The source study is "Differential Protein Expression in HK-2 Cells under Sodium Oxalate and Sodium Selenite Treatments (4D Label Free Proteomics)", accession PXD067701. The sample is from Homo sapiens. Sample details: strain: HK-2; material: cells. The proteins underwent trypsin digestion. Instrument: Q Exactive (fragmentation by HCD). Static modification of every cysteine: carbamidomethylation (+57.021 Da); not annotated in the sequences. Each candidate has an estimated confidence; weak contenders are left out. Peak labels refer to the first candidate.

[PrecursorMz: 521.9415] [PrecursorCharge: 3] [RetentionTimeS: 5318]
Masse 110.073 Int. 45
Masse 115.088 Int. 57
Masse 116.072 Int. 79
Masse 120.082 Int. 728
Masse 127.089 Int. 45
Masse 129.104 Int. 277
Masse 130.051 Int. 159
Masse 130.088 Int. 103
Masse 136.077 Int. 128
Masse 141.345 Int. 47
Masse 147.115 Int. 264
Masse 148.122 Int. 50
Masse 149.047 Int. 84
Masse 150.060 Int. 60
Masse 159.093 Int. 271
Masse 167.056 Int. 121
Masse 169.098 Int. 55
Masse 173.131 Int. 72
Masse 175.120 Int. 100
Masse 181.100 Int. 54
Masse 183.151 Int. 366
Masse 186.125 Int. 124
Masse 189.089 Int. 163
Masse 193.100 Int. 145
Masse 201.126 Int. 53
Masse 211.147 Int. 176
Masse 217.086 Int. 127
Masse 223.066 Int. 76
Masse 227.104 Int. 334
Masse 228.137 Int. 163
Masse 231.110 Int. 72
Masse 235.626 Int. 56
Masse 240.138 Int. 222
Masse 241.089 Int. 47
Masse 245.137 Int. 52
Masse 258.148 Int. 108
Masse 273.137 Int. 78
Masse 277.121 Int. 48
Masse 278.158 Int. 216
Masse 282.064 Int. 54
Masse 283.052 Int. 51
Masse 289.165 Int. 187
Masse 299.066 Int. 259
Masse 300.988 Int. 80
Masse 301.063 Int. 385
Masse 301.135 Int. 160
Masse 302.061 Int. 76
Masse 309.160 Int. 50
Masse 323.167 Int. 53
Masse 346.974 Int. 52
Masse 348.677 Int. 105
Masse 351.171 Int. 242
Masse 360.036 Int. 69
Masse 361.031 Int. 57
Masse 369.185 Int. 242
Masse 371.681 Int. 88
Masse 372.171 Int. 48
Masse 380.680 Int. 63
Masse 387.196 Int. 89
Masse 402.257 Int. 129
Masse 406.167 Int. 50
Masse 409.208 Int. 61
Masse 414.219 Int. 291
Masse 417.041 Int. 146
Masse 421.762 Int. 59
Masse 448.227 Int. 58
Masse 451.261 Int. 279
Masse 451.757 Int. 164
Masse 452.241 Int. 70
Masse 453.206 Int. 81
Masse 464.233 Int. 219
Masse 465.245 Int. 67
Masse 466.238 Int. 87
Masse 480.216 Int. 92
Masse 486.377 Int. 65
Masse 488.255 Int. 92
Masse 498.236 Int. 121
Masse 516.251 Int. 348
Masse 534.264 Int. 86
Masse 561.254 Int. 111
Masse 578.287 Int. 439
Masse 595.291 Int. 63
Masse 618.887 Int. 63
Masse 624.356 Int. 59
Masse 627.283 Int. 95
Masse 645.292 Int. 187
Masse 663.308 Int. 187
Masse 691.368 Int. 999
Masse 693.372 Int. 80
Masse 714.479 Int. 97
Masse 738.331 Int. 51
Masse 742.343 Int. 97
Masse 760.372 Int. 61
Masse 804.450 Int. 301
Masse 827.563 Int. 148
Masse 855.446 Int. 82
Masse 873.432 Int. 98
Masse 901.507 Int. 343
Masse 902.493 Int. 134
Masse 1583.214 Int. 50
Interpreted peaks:
y1 +K	147.115
y2 +M	278.158
y3 +W	464.233
y4 +N	578.287
y5 +L	691.368
y6 +L	804.450
y7 +P	901.507
y7^2	451.261
b2 +EK	258.148
b3 +E	387.196
b4 +F	534.264
b5 +E	663.308
b6 +P	760.372
b6^2	380.680
b7 +L	873.432
y1-H2O	129.104
y1-NH3	130.088
y4-NH3	561.254
b2-H2O	240.138
b3-H2O	369.185
b4-H2O	516.251
b5-H2O	645.292
b6-H2O	742.343
b6-H2O^2	371.681
b6-NH3^2	372.171
b7-H2O	855.446
int. EFE	406.167
int. LNW	414.219
int. PLLNW	624.356
immonium F	120.082
immonium W	159.093
Interpretation: EKEFEPLLNWMK
Estimated confidence: near certain, 99%
Modifications: none; Monoisotopic mass: 1562.7803 Da; Source protein: Endoplasmin (HSP90B1, P14625); Organism: Homo sapiens; Neutral mass: 1562.803 Da